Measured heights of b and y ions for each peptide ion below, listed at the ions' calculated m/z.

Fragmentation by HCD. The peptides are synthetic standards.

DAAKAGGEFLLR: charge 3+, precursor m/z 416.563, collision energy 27
1. 862.478;932 [y8]
2. 847.394;100 [b9]
3. 791.441;389 [y7]
4. 734.420;67 [y6]
5. 700.326;333 [b8]
6. 677.398;44 [y5]
7. 571.283;89 [b7]
8. 566.827;89 [y11++]
9. 548.355;766 [y4]
10. 531.309;733 [y10++]
11. 514.262;211 [b6]
12. 495.790;366 [y9++]
13. 457.241;22 [b5]
14. 401.287;999 [y3]
15. 350.667;22 [b8++]
16. 288.203;810 [y2]
17. 274.681;166 [y4++]
18. 258.108;44 [b3]
19. 201.147;78 [y3++]
20. 187.071;422 [b2]
21. 175.119;266 [y1]

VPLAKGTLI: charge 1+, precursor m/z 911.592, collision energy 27
1. 812.524;250 [y8]
2. 780.498;999 [b8]
3. 715.471;50 [y7]
4. 667.414;509 [b7]
5. 602.387;300 [y6]
6. 566.366;320 [b6]
7. 531.350;490 [y5]
8. 509.345;719 [b5]
9. 381.250;360 [b4]
10. 310.213;150 [b3]
11. 197.128;120 [b2]

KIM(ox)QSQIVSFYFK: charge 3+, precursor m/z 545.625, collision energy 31
1. 1031.556;20 [y8]
2. 903.497;330 [y7]
3. 845.455;350 [b7]
4. 790.413;799 [y6]
5. 732.371;749 [b6]
6. 697.345;40 [y11++]
7. 691.345;999 [y5]
8. 604.312;340 [y4]
9. 589.816;40 [b10++]
10. 517.280;160 [b4]
11. 472.765;20 [b8++]
12. 457.245;280 [y3]
13. 423.231;50 [b7++]
14. 395.710;20 [y6++]
15. 389.222;70 [b3]
16. 366.689;60 [b6++]
17. 346.176;20 [y5++]
18. 302.660;100 [y4++]
19. 294.181;310 [y2]
20. 259.144;30 [b4++]
21. 242.186;50 [b2]
22. 147.113;230 [y1]

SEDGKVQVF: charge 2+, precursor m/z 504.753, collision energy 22
1. 843.421;609 [b8]
2. 792.425;999 [y7]
3. 744.352;440 [b7]
4. 677.398;160 [y6]
5. 620.377;20 [y5]
6. 616.294;50 [b6]
7. 517.225;30 [b5]
8. 492.282;20 [y4]
9. 461.237;20 [y8++]
10. 422.214;250 [b8++]
11. 393.213;30 [y3]
12. 389.130;10 [b4]
13. 372.680;150 [b7++]
14. 332.109;110 [b3]
15. 265.155;190 [y2]
16. 217.082;619 [b2]
17. 166.086;480 [y1]

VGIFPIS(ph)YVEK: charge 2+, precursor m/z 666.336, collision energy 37
1. 915.422;370 [y7]
2. 514.302;180 [b5]
3. 458.215;569 [y7++]
4. 375.224;180 [y3]
5. 276.155;270 [y2]
6. 270.181;999 [b3]
7. 157.097;350 [b2]
8. 147.113;390 [y1]

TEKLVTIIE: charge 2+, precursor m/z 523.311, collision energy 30
1. 898.561;110 [b8]
2. 815.524;60 [y7]
3. 785.477;999 [b7]
4. 672.393;400 [b6]
5. 571.345;240 [b5]
6. 475.276;30 [y4]
7. 472.277;170 [b4]
8. 449.784;10 [b8++]
9. 393.242;60 [b7++]
10. 374.229;10 [y3]
11. 359.193;60 [b3]
12. 336.700;40 [b6++]
13. 261.145;959 [y2]
14. 231.098;70 [b2]
15. 148.060;939 [y1]

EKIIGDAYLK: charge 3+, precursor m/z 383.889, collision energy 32
1. 779.430;29 [y7]
2. 666.346;492 [y6]
3. 656.361;29 [b6]
4. 609.324;261 [y5]
5. 494.297;594 [y4]
6. 484.313;58 [b4]
7. 423.260;637 [y3]
8. 371.229;348 [b3]
9. 305.166;14 [y5++]
10. 260.197;999 [y2]
11. 258.145;174 [b2]
12. 212.134;43 [y3++]
13. 147.113;811 [y1]

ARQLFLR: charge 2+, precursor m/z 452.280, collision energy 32
1. 729.441;250 [b6]
2. 676.414;440 [y5]
3. 616.357;539 [b5]
4. 548.355;210 [y4]
5. 469.288;180 [b4]
6. 435.271;210 [y3]
7. 356.204;40 [b3]
8. 288.203;100 [y2]
9. 228.146;100 [b2]
10. 175.119;999 [y1]

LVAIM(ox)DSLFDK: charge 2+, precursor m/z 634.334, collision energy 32
1. 1154.576;110 [y10]
2. 1055.508;999 [y9]
3. 984.471;270 [y8]
4. 871.387;729 [y7]
5. 746.375;30 [b7]
6. 724.351;270 [y6]
7. 609.324;230 [y5]
8. 577.792;50 [y10++]
9. 528.258;90 [y9++]
10. 522.292;90 [y4]
11. 492.739;190 [y8++]
12. 436.197;80 [y7++]
13. 409.208;220 [y3]
14. 397.281;30 [b4]
15. 284.197;430 [b3]
16. 262.140;160 [y2]
17. 213.160;899 [b2]
18. 147.113;130 [y1]

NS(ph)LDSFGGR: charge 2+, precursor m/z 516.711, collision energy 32
1. 918.372;40 [y8]
2. 751.373;190 [y7]
3. 638.289;999 [y6]
4. 523.262;619 [y5]
5. 436.230;220 [y4]
6. 289.162;230 [y3]
7. 282.049;70 [b2]
8. 232.140;30 [y2]
9. 175.119;90 [y1]